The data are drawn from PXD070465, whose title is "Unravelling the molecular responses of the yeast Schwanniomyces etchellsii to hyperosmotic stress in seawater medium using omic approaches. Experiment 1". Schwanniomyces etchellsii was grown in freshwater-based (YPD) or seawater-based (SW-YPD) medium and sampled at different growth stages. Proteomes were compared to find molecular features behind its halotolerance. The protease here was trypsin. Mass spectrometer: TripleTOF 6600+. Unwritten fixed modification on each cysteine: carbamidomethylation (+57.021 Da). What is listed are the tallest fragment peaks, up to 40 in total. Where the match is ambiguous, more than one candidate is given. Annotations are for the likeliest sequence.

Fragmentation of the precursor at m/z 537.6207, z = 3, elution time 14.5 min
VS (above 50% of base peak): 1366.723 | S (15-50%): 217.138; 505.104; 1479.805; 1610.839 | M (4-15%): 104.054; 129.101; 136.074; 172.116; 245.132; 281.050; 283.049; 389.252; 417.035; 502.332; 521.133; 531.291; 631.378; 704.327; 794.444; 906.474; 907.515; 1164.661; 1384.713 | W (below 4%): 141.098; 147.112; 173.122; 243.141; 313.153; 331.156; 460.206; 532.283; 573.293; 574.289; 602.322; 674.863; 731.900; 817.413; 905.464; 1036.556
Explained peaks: 147.112 y1 +K; 389.252 y3 +NK; 502.332 y4 +I; 631.378 y5 +E; 794.444 y6 +Y; 907.515 y7 +L; 1036.556 y8 +E; 1164.661 y9 +K; 1366.723 y11 +SD; 1479.805 y12 +L; 245.132 b2 +ML; 704.327 b6; 817.413 b7 +L; 129.101 y1-H2O; 674.863 y11-H2O 2+; 731.900 y12-NH3 2+; 217.138 a2; 1610.839 precursor; 460.206 internal SDKE; 104.054 imm. M; 136.074 imm. Y
Sequences that fit:
1. MLSDKELYEINKK [firm, 99%]
Modified residues: none
Monoisotopic mass: 1609.8385 Da
Precursor mass error: +1.1 ppm
Explained intensity: 74%
Backbone bonds with an ion: 10 of 12
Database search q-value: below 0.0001
Measured neutral mass: 1609.840 Da
Order taken from the database: S3-D4, N11-K12